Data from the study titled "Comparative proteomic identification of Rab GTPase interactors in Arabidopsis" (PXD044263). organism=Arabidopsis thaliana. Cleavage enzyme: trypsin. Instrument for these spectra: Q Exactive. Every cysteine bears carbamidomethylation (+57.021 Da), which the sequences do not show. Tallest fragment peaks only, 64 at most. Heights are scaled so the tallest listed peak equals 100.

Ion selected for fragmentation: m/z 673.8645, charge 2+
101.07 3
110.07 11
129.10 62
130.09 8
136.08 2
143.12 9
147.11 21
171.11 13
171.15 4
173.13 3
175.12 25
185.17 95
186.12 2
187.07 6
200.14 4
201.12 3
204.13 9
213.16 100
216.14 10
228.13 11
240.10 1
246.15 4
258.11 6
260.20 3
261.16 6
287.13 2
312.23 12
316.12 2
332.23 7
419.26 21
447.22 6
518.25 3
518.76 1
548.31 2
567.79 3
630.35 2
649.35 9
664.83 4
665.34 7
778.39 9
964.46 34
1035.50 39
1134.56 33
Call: IVVAGEETESKGK (99%)
Calculated monoisotopic mass: 1345.7089 Da
Matched intensity: 85%
Backbone bonds with an ion: 10 of 12
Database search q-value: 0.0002
Species: Arabidopsis thaliana
Order not fixed by the main ion series: I1-V2, G5-E6
Interpreted peaks:
| m/z | ion |
|---|---|
| 147.11 | y1 |
| 204.13 | y2 |
| 332.23 | y3 |
| 419.26 | y4 |
| 548.31 | y5 |
| 649.35 | y6 |
| 778.39 | y7 |
| 964.46 | y9 |
| 1035.50 | y10 |
| 518.25 | y10(2+) |
| 1134.56 | y11 |
| 567.79 | y11(2+) |
| 213.16 | b2 |
| 312.23 | b3 |
| 129.10 | y1-18 |
| 130.09 | y1-17 |
| 186.12 | y2-18 |
| 185.17 | a2 |
| 143.12 | internal-VA-28 |
| 171.11 | internal-VA |
| 187.07 | internal-GE |
| 216.14 | internal-SK |
| 228.13 | internal-VAG |
| 240.10 | internal-AGE-18 |
| 258.11 | internal-AGE |
| 316.12 | internal-GEE |